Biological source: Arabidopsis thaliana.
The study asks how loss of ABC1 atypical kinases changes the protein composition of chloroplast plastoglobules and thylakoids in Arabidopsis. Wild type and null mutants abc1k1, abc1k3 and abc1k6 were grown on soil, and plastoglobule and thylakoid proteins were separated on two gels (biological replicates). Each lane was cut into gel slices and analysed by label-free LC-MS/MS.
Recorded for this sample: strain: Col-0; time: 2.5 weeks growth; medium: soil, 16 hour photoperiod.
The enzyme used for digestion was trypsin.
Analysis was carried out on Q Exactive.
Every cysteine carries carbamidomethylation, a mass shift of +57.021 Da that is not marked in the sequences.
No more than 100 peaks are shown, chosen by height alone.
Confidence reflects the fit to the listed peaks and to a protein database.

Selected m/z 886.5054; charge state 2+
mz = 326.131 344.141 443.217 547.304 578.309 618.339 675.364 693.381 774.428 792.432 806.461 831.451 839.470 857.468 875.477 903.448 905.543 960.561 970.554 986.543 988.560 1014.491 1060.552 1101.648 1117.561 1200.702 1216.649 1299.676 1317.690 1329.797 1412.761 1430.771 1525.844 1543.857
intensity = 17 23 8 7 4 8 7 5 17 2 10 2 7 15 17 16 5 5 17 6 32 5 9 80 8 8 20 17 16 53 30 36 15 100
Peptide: EVDVPVVGGHAGVTILPL, 0.90
Molecular formula: C81H134N20O24
Error: +4.7 ppm
Matched intensity: 51%
Cleavages seen: 7 of 17
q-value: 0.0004
Specificity: one end was not made by the enzyme
Order taken from the database: E1-V4, P5-A11, P17-L18
Annotated peaks: [(1329.797, "y14"), (443.217, "b4"), (1060.552, "b11"), (1117.561, "b12"), (1216.649, "b13"), (1317.690, "b14"), (1430.771, "b15"), (1543.857, "b16"), (1299.676, "b14-H2O"), (1412.761, "b15-H2O"), (1525.844, "b16-H2O"), (547.304, "internal-PVVGGH")]